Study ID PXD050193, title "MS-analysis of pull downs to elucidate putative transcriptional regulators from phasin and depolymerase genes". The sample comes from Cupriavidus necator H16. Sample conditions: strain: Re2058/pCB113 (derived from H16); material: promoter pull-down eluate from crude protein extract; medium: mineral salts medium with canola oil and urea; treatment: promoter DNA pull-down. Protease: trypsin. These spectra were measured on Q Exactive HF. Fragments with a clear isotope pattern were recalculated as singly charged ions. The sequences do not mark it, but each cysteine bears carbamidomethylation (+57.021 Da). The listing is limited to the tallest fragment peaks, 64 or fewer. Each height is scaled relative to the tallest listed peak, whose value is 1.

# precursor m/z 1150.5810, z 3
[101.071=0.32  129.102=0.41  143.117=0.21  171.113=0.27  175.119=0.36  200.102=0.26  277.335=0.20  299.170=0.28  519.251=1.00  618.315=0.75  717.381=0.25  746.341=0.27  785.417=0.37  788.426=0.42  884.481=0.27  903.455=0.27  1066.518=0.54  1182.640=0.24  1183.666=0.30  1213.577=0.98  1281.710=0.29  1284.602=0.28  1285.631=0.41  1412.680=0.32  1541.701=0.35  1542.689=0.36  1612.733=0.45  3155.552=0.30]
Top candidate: KASAAAGEVVQAVVAQQSAAAEQAFYDAVVSQER (90%)
Modified residues: none
Monoisotopic mass: 3448.7223 Da
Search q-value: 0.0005
Neutral mass: 3448.721 Da
Matched peaks:
mz,ion
101.071,imm Q
143.117,internal AV-CO
171.113,internal AV
175.119,y(1)
200.102,internal QA
299.170,internal VQA
519.251,y(4)
618.315,y(5)
717.381,y(6)
785.417,b(9)
788.426,y(7)
884.481,b(10)
903.455,y(8)
1066.518,y(9)
1182.640,b(13)
1213.577,y(10)
1281.710,b(14)
1284.602,y(11)
1412.680,y(12)
1541.701,y(13)
1612.733,y(14)